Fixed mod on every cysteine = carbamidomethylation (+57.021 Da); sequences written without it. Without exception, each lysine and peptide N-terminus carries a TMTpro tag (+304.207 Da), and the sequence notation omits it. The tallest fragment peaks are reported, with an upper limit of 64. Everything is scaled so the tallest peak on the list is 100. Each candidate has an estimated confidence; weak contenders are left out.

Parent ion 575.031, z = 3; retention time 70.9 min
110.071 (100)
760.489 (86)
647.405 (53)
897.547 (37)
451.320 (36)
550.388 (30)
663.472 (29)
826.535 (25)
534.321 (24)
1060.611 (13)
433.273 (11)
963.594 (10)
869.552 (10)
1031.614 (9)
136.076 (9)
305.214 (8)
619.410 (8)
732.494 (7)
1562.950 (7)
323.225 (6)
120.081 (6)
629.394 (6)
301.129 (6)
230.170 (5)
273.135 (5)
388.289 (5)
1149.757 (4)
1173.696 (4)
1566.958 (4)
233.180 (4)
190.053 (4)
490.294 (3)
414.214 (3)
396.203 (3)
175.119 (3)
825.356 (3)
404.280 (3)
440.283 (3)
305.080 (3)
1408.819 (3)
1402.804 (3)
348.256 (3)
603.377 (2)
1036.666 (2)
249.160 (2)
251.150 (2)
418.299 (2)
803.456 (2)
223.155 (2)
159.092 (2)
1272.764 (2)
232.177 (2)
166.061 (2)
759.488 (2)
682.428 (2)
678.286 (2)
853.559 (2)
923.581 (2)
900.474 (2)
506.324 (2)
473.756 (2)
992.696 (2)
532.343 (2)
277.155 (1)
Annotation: 110.071 immonium H, 136.076 immonium Y, 223.155 internal LH-CO, 249.160 internal YL-CO, 251.150 internal LH, 273.135 internal HY-CO, 277.155 internal YL, 301.129 internal HY, 305.214 intact tag, 414.214 internal LHY, 433.273 b1, 451.320 y1, 506.324 a2, 534.321 b2, 550.388 y2, 619.410 a3, 629.394 b3-H2O, 647.405 b3, 663.472 y3, 732.494 a4, 760.489 b4, 826.535 y4, 869.552 a5, 897.547 b5, 963.594 y5, 1060.611 b6, 1173.696 b7, 1272.764 b8
Top candidate: QTLLHYLVK
Confidence: 0.99
Molecular formula: C69[13C]14H137N15[15N]4O19
Monoisotopic mass: 1722.0689 Da
Bonds covered: 8 of 8
Protein match: Formin-like 1 (Fmnl1, A0A8I5ZYX6)
Measured neutral mass: 1722.071 Da

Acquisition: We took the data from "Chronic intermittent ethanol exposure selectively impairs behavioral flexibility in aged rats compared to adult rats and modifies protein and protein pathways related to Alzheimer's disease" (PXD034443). This one is from Rattus norvegicus. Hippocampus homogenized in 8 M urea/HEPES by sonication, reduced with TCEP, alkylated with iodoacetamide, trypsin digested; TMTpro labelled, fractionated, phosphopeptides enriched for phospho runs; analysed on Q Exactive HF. Experimental condition: material: hippocampus; time: aged (70 weeks old at start); tmt mix: ethanol gavage and water gavage rats; fraction: 24. Proteolysis was carried out with trypsin. These spectra were measured on Q Exactive HF.